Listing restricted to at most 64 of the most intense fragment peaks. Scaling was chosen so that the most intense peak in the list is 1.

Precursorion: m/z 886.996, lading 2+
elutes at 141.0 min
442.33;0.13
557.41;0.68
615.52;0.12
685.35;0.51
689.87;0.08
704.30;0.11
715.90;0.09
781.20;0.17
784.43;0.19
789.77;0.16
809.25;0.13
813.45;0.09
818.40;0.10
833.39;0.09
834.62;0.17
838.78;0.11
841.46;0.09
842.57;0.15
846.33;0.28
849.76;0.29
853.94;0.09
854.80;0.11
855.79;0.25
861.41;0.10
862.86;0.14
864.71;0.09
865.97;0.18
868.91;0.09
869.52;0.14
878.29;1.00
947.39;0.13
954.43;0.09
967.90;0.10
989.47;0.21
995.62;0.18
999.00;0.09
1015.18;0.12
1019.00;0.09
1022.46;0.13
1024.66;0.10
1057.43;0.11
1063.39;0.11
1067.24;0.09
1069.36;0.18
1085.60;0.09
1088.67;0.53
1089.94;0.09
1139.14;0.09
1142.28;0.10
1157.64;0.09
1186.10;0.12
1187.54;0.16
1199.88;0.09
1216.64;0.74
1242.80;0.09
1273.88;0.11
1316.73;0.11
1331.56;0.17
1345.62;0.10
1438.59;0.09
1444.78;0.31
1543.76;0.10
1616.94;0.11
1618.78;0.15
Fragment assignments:
mz,ion
685.35,y6
784.43,y7 +V
841.46,y8 +G
1069.36,y10 +NN
1216.64,y11 +F
1331.56,y12 +D
1444.78,y13 +L
442.33,b2 +[TMT6plex]-VL
557.41,b3 +D
704.30,b4 +F
818.40,b5 +N
989.47,b7 +NG
1088.67,b8 +V
878.29,p-18^2+
Peptide matches: {"[TMT6plex]-VLDFNNGVPNSVLR": 0.99}
Molecular formula: C76[13C]4H130N21[15N]O23
Theoretical neutral mass: 1771.9784 Da
Backbone bonds with an ion: 8 of 13
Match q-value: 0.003
Source protein: [Pyruvate dehydrogenase [acetyl-transferring]]-phosphatase 2, mitochondrial (Pdp2, Q504M2)
Species: Mus musculus

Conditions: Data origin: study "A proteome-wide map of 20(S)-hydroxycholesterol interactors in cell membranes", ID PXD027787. Material from Mus musculus was analysed. Sample conditions: strain: NIH3T3; material: cell lysate; extract: biotinylated 20(S)-hydroxycholesterol probe pulldown; method: TMT6plex labelling, real-time search. Proteins were cut into peptides with trypsin. Method used for fragmentation: CID. Fragments were measured at unit resolution, so match them within 0.5 m/z.